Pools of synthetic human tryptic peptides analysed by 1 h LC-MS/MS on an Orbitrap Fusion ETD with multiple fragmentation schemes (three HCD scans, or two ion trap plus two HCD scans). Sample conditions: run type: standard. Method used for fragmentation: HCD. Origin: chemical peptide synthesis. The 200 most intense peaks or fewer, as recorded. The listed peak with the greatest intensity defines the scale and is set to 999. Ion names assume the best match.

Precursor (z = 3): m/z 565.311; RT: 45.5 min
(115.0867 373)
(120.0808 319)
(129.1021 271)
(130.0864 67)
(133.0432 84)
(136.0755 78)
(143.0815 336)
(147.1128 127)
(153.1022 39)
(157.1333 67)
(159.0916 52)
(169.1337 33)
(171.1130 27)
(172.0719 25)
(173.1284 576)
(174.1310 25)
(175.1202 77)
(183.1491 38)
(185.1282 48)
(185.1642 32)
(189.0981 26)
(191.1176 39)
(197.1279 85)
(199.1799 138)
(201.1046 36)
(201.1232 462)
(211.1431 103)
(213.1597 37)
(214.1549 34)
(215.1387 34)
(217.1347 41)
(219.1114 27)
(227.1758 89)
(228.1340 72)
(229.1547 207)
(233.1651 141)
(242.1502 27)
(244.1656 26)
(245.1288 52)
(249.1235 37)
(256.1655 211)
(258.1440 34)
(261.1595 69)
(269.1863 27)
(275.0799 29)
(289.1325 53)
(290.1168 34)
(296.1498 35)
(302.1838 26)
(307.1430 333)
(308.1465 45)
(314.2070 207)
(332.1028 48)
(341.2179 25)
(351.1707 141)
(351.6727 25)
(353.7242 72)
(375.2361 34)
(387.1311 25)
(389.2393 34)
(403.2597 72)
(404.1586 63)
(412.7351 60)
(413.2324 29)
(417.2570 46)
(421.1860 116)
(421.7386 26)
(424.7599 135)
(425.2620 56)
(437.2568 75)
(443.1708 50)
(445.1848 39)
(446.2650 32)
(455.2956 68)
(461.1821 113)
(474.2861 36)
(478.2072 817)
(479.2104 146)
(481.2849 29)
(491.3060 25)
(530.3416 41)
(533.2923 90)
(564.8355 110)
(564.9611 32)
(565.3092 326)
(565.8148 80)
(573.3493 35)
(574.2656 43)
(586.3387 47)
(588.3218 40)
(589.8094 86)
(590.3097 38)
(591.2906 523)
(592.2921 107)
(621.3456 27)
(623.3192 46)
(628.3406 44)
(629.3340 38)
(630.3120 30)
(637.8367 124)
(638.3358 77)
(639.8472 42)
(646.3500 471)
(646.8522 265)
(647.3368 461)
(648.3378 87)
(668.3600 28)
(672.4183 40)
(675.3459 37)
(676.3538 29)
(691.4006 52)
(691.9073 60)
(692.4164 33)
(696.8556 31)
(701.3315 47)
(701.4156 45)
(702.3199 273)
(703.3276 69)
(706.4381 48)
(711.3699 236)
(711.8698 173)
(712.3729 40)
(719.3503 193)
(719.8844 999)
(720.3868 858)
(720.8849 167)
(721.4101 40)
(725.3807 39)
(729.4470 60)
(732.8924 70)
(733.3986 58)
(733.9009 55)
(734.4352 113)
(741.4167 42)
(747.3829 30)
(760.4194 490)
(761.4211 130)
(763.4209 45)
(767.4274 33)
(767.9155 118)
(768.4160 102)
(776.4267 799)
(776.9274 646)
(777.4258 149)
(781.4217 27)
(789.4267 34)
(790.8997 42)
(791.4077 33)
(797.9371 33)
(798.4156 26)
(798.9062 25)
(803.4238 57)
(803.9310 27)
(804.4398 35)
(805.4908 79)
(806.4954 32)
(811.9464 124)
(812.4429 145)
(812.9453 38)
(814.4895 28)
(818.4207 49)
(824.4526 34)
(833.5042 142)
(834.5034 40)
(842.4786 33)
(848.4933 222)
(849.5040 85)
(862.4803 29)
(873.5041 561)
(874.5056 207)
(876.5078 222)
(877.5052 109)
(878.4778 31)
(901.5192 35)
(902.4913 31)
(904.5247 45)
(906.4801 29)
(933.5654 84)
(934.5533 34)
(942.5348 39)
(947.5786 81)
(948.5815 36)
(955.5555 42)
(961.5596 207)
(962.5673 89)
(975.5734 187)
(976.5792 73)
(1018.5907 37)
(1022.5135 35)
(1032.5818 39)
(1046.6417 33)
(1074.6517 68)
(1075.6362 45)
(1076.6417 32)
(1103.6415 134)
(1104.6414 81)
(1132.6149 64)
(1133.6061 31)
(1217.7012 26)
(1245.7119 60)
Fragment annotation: a2 = 115.0867, Imm-F = 120.0808, y1-H2O = 129.1021, y1-NH3 = 130.0864, Imm-C(cam) = 133.0432, b2 = 143.0815, y1 = 147.1128, AL-CO internal = 157.1333, IG internal = 171.1130, GN internal = 172.0719, AL internal = 185.1282, QI-CO internal = 214.1549, VQ internal = 228.1340, LF-CO internal = 233.1651, QI internal = 242.1502, b3 = 256.1655, LF internal = 261.1595, NC(+57.02) internal = 275.0799, y2-H2O = 289.1325, y2-NH3 = 290.1168, y5^2 = 296.1498, y2 = 307.1430, y2 M+1 = 308.1465, GNC(+57.02) internal = 332.1028, VQI internal = 341.2179, y3-NH3 = 404.1586, y3 = 421.1860, IGNC(+57.02) internal = 445.1848, y4-NH3 = 461.1821, y4 = 478.2072, y4 M+1 = 479.2104, LFLR internal = 530.3416, precursor^3 = 565.3092, y5-NH3 = 574.2656, y10^2 = 589.8094, y10^2 M+1 = 590.3097, y5 = 591.2906, y5 M+1 = 592.2921, y11-NH3^2 = 637.8367, y11-NH3^2 M+1 = 638.3358, y11^2 = 646.3500, y11^2 M+1 = 646.8522, b6 = 672.4183, y6-NH3 = 702.3199, y6-NH3 M+1 = 703.3276, y12-NH3^2 = 711.3699, y12-NH3^2 M+1 = 711.8698, y12-NH3^2 M+2 = 712.3729, y6 = 719.3503, y12^2 = 719.8844, y12^2 M+1 = 720.3868, y12^2 M+2 = 720.8849, b7 = 729.4470, y13-NH3^2 = 767.9155, y13-NH3^2 M+1 = 768.4160, y13^2 = 776.4267, y13^2 M+1 = 776.9274, y13^2 M+2 = 777.4258, y14^2 = 811.9464, y14^2 M+1 = 812.4429, y14^2 M+2 = 812.9453, y7 = 818.4207, b8 = 876.5078, b8 M+1 = 877.5052, a9 = 947.5786, a9 M+1 = 948.5815, b9 = 975.5734, b9 M+1 = 976.5792, y9 = 1022.5135, a10 = 1075.6362, a10 M+1 = 1076.6417, b10 = 1103.6415, b10 M+1 = 1104.6414
Peptide matches:
1. AALFLRGFVQIGNC(+57.02)K (confident, 99%)
Modified residues: carbamidomethylation on C14 | Calculated mass: 1692.9134 Da | Matched intensity: 57% | Order not shown by the fragments: none